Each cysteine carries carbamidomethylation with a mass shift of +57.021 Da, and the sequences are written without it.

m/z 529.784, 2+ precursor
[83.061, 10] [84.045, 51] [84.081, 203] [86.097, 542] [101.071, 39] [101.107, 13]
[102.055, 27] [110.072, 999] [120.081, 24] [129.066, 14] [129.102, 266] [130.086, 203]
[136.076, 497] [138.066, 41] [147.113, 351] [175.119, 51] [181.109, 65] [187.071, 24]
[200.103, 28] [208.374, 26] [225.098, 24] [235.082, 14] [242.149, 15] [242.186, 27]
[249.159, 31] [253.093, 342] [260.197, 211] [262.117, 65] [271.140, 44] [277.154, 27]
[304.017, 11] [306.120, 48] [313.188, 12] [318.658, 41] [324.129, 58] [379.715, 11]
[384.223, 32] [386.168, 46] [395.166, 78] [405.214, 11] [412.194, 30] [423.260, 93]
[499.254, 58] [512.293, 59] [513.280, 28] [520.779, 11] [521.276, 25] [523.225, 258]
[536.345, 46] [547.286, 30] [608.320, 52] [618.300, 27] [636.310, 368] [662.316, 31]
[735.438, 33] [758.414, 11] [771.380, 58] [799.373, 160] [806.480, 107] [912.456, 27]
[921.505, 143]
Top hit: HDAAQLYLK
P(correct): 99%
Molecular formula: C48H75N13O14; Matched intensity: 91%; Cleavages seen: 8 of 8; From protein: Ubl carboxyl-terminal hydrolase 18 (USP18, Q9UMW8); Position in protein: 138-146; Precursor neutral mass: 1057.553 Da; Specificity: one end was not made by the enzyme; Order not fixed by the main ion series: none
Assignments: 84.05 is immonium Q-NH3; 84.08 is immonium K-NH3; 86.10 is immonium L/I; 101.07 is immonium Q; 101.11 is immonium K; 110.07 is immonium H; 129.10 is y1-H2O; 130.09 is y1-NH3; 136.08 is immonium Y; 147.11 is y1; 187.07 is internal DA; 200.10 is internal AQ; 225.10 is a2; 235.08 is b2-H2O; 242.15 is internal QL; 242.19 is y2-H2O; 249.16 is internal LY-CO; 253.09 is b2; 260.20 is y2; 262.12 is b5 2+; 271.14 is internal AAQ; 277.15 is internal LY; 306.12 is b3-H2O; 313.19 is internal AQL; 318.66 is b6 2+; 324.13 is b3; 384.22 is internal AAQL; 386.17 is internal DAAQ; 395.17 is b4; 405.21 is internal QLY; 423.26 is y3; 520.78 is p-H2O 2+; 521.28 is p-NH3 2+; 523.23 is b5; 536.35 is y4; 618.30 is b6-H2O; 636.31 is b6; 735.44 is y6; 771.38 is a7; 799.37 is b7; 806.48 is y7; 912.46 is b8; 921.51 is y8

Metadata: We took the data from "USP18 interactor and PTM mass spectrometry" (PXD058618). The sample comes from Homo sapiens. Recorded for this sample: strain: HEK293T; material: cells (immunoprecipitate gel band); extract: anti-FLAG immunoprecipitation. Proteins were cut into peptides with trypsin. Recorded with HCD fragmentation (instrument: Q Exactive HF).